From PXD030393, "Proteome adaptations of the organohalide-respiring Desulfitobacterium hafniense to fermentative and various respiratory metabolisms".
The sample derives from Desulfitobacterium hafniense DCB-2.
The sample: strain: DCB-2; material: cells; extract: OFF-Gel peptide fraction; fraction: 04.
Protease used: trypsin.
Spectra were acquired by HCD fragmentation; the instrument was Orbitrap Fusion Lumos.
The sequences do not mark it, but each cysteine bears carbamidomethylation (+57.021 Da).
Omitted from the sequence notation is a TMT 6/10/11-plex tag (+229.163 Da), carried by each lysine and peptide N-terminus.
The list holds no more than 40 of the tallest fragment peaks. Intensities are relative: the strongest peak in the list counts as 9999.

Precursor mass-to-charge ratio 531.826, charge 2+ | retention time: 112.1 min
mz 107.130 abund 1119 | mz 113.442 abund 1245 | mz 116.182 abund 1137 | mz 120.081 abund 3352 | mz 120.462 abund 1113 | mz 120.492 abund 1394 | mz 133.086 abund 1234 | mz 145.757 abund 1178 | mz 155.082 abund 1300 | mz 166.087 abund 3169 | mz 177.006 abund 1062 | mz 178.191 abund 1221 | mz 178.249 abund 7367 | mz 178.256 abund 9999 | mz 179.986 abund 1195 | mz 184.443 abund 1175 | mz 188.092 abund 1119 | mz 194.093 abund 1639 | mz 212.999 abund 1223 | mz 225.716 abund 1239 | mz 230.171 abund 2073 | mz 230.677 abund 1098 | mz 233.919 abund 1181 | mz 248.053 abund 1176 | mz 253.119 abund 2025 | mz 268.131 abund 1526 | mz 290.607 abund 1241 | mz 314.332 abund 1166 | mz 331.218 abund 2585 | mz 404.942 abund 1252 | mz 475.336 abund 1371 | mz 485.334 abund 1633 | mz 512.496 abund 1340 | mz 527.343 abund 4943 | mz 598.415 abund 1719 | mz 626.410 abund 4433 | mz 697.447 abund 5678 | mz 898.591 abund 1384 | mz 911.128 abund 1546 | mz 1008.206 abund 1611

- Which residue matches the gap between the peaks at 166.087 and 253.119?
  Difference 87.032, in line with serine (S) (residue mass 87.032).

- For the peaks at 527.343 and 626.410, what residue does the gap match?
  For a gap of 99.067, the match is valine (V), with residue mass 99.068.

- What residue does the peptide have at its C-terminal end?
  Residue: phenylalanine (F).

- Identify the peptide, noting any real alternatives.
  TPVVAISF
Posterior probability: 99%

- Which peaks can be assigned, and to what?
  y(1) at 166.087 | y(2) at 253.119 | b(1) at 331.218 | b(3) at 527.343 | b(4) at 626.410 | b(5) at 697.447 | a(4) at 598.415 | imm(F) at 120.081 | tag ion at 230.171

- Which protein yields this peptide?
  Quaternary amine transport ATP-binding protein (Dhaf_2804, B8FXA9), residues 267 to 274.

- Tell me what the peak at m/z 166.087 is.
  The annotation at m/z 166.087 is y(1), which stands for the last residue (F), charge 1+.

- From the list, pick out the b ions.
  b1, b3, b4 and b5.